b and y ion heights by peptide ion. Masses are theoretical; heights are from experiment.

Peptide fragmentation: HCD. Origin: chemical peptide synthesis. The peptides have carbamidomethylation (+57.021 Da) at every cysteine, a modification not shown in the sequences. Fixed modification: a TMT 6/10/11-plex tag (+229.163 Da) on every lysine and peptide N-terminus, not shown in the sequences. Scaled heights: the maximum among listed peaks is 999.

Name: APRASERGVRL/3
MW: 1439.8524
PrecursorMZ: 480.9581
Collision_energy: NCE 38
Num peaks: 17
132.102 130 y1
277.684 521 b3++
288.203 87 y2
300.701 304 y5++
301.207 956 b1
313.203 87 b4++
356.719 130 b5++
387.271 43 y3
421.240 391 b6++
444.293 478 y4
499.291 174 b7++
527.801 87 b8++
570.833 217 y10++
577.336 999 b9++
600.394 130 y5
841.473 87 b6
887.506 43 y8

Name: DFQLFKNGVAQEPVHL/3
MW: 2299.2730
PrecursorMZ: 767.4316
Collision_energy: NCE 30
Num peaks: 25
269.161 999 y2
345.197 130 b1
368.229 30 y3
465.282 220 y4
492.266 30 b2
594.325 20 y5
619.371 120 b6++
620.324 70 b3
676.392 70 b7++
704.903 150 b8++
710.909 30 y11++
733.408 60 b4
754.437 370 b9++
784.443 20 y12++
789.956 280 b10++
793.420 40 y7
840.985 20 y13++
853.985 350 b11++
880.477 50 b5
905.015 70 y14++
918.506 819 b12++
967.033 250 b13++
978.549 20 y15++
1016.567 599 b14++
1063.553 30 y10

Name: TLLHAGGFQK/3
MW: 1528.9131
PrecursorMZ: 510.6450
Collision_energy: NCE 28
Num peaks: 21
252.671 30 y2++
326.205 40 y3++
331.218 10 b1
347.726 999 b4++
354.716 10 y4++
376.276 250 y1
383.245 410 b5++
411.755 290 b6++
418.745 110 y6++
440.266 330 b7++
444.302 70 b2
487.274 100 y7++
504.334 290 y2
513.800 150 b8++
557.386 500 b3
577.830 80 b9++
651.403 80 y3
694.445 100 b4
708.424 100 y4
765.446 290 y5
836.483 150 y6

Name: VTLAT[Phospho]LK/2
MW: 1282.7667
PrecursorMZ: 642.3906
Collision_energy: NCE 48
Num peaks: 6
329.239 829 b1
376.276 999 y1
430.286 869 b2
489.360 360 y2
543.370 490 b3
614.407 340 b4

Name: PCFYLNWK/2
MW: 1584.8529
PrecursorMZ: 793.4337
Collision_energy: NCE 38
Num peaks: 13
376.276 999 y1
487.254 490 b2
562.355 669 y2
634.322 579 b3
676.398 749 y3
789.482 490 y4
797.385 759 b4
910.469 480 b5
952.545 310 y5
1024.512 639 b6
1099.614 140 y6
1210.592 110 b7
1259.644 80 y7

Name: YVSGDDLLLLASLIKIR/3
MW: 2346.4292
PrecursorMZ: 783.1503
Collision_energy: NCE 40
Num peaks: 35
175.119 130 y1
288.203 40 y2
379.776 10 y4++
393.234 240 b1
436.318 20 y5++
479.834 30 y6++
492.302 170 b2
515.353 40 y7++
571.895 80 y8++
579.334 90 b3
628.437 140 y9++
636.355 30 b4
645.461 70 y3
684.979 30 y10++
741.521 80 y11++
751.382 150 b5
758.545 100 y4
799.034 30 y12++
866.409 999 b6
871.629 80 y5
928.575 40 y15++
958.661 280 y6
978.109 20 y16++
979.493 679 b7
1029.698 470 y7
1087.166 20 b16++
1092.578 360 b8
1142.782 370 y8
1205.661 100 b9
1255.866 240 y9
1318.746 20 b10
1368.950 80 y10
1389.783 10 b11
1482.034 20 y11
1856.142 10 y15

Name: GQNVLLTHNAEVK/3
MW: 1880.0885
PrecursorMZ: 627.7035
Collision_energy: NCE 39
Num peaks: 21
287.192 50 b1
376.276 509 y1
415.250 120 b2
463.766 160 y6++
475.344 450 y2
529.293 589 b3
546.822 70 b8++
603.843 190 b9++
604.387 330 y3
627.374 90 y9++
628.362 999 b4
639.362 70 b10++
675.424 470 y4
703.883 80 b11++
741.446 829 b5
789.467 589 y5
854.530 470 b6
926.526 160 y6
955.577 290 b7
1027.573 70 y7
1140.657 40 y8